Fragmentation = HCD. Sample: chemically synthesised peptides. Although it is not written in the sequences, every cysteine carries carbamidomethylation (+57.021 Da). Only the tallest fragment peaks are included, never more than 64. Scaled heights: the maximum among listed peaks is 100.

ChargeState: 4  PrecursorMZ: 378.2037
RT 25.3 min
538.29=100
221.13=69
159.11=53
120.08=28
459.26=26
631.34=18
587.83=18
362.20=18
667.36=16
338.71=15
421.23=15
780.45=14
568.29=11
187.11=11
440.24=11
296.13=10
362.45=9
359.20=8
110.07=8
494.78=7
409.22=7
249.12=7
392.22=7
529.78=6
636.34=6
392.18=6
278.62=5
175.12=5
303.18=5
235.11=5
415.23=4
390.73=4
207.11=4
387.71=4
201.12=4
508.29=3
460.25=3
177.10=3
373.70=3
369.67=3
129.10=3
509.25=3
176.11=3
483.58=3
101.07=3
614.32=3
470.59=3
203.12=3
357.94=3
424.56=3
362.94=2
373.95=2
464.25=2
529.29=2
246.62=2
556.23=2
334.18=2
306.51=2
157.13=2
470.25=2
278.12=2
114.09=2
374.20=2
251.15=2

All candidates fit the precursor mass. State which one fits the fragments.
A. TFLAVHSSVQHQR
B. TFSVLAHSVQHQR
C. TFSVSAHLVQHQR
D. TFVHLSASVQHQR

Selected: C, TFSVSAHLVQHQR. How many b and y ions does each candidate match? 10 for A, 14 for B, 19 for C and 10 for D.

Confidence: 99%
Fragment annotation: 101.07 (Imm-Q) | 110.07 (Imm-H) | 120.08 (Imm-F) | 159.11 (internal-SV-CO) | 175.12 (y1) | 187.11 (internal-SV) | 207.11 (internal-FS-CO) | 221.13 (a2) | 235.11 (internal-FS) | 249.12 (b2) | 251.15 (internal-HL) | 278.12 (internal-SAH-H2O) | 296.13 (internal-SAH) | 303.18 (y2) | 306.51 (y7³⁺) | 334.18 (y5²⁺) | 359.20 (y9³⁺) | 373.70 (precursor-H2O⁴⁺) | 373.95 (precursor-H2O⁴⁺ isotope) | 390.73 (y6²⁺) | 392.22 (y10³⁺) | 409.22 (internal-SAHL) | 421.23 (y11³⁺) | 440.24 (y3) | 459.26 (y7²⁺) | 470.25 (y12³⁺) | 470.59 (y12³⁺ isotope) | 494.78 (y8²⁺) | 529.29 (y9-H2O²⁺) | 529.78 (y9-NH3²⁺) | 538.29 (y9²⁺) | 568.29 (y4) | 587.83 (y10²⁺) | 631.34 (y11²⁺) | 667.36 (y5) | 780.45 (y6)